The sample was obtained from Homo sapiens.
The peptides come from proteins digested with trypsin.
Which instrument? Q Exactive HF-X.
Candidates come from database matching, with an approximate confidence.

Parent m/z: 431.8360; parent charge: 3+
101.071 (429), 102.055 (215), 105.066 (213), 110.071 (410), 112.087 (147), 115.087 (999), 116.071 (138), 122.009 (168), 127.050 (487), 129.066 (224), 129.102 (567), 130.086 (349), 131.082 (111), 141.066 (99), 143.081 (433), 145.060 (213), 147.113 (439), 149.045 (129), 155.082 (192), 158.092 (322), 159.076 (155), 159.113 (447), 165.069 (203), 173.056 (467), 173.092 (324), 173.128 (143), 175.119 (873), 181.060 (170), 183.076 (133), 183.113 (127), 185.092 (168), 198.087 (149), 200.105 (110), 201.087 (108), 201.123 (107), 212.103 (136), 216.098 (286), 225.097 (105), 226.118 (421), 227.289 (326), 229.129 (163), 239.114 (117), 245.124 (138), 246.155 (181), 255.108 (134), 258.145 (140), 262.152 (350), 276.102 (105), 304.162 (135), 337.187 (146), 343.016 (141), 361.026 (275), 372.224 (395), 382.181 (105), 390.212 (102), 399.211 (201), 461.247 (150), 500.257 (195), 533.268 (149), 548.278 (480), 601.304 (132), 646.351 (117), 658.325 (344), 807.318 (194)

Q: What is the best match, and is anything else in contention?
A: AAGDGDC[Methylthio]GTTHSR [0.99]

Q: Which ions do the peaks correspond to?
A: y1 = 175.119; y2 = 262.152; y3 = 399.211; y4 = 500.257; y5 = 601.304; y6 = 658.325; y7 = 807.318; b2 = 143.081; b3 = 200.105; y1-17 = 158.092; y2-17 = 245.124; y3-17 = 382.181; a2 = 115.087; Imm-H = 110.071; Imm-R-17 = 112.087

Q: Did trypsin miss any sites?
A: None.

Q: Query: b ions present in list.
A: b2 and b3.

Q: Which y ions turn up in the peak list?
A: y1, y2, y3, y4, y5, y6 and y7.

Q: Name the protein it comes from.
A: Triokinase/FMN cyclase (TKFC, Q3LXA3), residues 398 to 410.